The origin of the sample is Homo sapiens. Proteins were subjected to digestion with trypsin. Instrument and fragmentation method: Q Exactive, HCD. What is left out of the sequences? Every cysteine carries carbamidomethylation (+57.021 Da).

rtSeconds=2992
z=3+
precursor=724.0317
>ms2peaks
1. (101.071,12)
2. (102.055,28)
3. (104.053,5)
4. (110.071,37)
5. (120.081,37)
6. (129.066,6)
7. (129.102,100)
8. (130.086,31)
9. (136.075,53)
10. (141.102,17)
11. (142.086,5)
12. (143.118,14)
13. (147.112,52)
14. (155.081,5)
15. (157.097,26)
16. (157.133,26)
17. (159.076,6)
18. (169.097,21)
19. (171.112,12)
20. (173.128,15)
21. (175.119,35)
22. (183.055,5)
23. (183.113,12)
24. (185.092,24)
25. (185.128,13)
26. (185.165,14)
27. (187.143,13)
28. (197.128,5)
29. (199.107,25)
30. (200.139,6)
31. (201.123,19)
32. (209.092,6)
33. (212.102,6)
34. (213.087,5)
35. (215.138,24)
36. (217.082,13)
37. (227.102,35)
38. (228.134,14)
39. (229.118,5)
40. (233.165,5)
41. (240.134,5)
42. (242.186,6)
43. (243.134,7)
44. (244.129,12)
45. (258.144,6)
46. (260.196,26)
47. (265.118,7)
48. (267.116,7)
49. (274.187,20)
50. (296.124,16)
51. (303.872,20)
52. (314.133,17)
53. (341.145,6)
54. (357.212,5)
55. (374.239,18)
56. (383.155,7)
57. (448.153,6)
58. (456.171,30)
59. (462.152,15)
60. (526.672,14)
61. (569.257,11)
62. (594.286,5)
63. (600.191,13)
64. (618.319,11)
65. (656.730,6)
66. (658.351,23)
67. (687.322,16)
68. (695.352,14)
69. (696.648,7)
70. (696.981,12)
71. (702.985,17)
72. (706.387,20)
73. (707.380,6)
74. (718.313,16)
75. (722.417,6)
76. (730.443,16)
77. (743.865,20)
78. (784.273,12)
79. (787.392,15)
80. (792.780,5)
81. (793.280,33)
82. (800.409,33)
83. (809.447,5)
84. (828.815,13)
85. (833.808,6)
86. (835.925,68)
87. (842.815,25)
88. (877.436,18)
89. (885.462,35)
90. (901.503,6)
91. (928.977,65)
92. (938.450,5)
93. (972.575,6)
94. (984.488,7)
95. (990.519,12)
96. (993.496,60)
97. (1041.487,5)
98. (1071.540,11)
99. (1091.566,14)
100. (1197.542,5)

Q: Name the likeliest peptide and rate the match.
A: SPESVALIWERDEPGTEVR
Estimated confidence: 99%

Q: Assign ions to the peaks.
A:
- 102.055: Imm-E
- 157.097: a2
- 175.119: y1
- 185.092: b2
- 240.134: internal SVA-H2O
- 244.129: y4-NH3^2
- 258.144: internal SVA
- 274.187: y2
- 296.124: b3-H2O
- 314.133: b3
- 383.155: b4-H2O
- 594.286: y10^2
- 658.351: y6
- 687.322: y11^2
- 743.865: y12^2
- 787.392: y7
- 800.409: y13^2
- 835.925: y14^2
- 885.462: y15^2
- 928.977: y16^2
- 984.488: y17-H2O^2
- 993.496: y17^2
- 1041.487: y9-NH3

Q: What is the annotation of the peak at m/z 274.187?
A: The ion observed at m/z 274.187 is y2. It represents the last 2 residues (VR), charge 1+.